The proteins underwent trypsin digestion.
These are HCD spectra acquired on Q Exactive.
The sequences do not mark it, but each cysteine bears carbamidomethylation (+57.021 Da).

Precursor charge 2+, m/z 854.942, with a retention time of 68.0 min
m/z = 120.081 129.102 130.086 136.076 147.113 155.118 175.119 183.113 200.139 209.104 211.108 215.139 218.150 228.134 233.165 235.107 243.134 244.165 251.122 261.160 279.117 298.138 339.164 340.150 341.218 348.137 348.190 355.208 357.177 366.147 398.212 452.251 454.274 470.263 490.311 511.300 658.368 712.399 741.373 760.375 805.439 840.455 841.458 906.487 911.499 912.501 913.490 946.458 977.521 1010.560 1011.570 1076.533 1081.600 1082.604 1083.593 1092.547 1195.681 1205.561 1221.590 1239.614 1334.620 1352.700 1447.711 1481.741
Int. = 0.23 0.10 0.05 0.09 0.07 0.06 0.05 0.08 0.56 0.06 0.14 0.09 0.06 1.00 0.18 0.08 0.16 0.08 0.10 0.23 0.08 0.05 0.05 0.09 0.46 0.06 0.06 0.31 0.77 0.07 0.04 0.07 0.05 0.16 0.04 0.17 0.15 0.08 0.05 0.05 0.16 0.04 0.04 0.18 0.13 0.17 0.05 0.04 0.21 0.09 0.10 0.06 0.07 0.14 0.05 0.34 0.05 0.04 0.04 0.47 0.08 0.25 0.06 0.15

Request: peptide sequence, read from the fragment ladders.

Precursor m/z = 854.942, charge = 2+, neutral mass = 1707.869 Da.

The y series goes from the C-terminus, and its starting value is water plus a proton (19.018):
y1 147.113: +128.095 = K
y2 218.150: +71.037 = A
y3 355.208: +137.058 = H
y4 454.274: +99.066 = V
y5 511.300: +57.026 = G
y6 658.368: +147.068 = F
y7 805.439: +147.071 = F
y8 906.487: +101.048 = T
y9 977.521: +71.034 = A
y10 1092.547: +115.026 = D
y11 1239.614: +147.067 = F
y12 1352.700: +113.086 = L/I
y13 1481.741: +129.041 = E
From the final y ion to the whole peptide (MH+): 227.14 = possibly A + R, or L/I + N, or Q + V (order not shown)

With a proton (1.007) as the starting point, the b ladder from the N-terminus reads:
b2 228.134: +227.127 = possibly A + R, or L/I + N, or Q + V (order not shown)
b3 357.177: +129.043 = E
b4 470.263: +113.086 = L/I

The steps fix (227.127 Da)ELFDATFFGVHAK, where a mass stands for residues that they leave open. Any L could be I.

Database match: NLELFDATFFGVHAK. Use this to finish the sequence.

NL weighs 227.127, for the gap of 227.127.
Peptide mass: 1707.862 Da (calculated).

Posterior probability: 99%
Peak identities: imm. F (120.081); y1-H2O (129.102); y1-NH3 (130.086); y1 (147.113); a2 (200.139); internal HA (209.104); b2-NH3 (211.108); internal LE-CO (215.139); y2 (218.150); b2 (228.134); internal LF-CO (233.165); internal LE (243.134); internal LF (261.160); b3-H2O (339.164); b3-NH3 (340.150); y3 (355.208); b3 (357.177); b4-H2O (452.251); y4 (454.274); b4 (470.263); y5 (511.300); y6 (658.368); y13++ (741.373); y7 (805.439); y8 (906.487); y9 (977.521); y10 (1092.547); y11 (1239.614); y12 (1352.700); y13 (1481.741)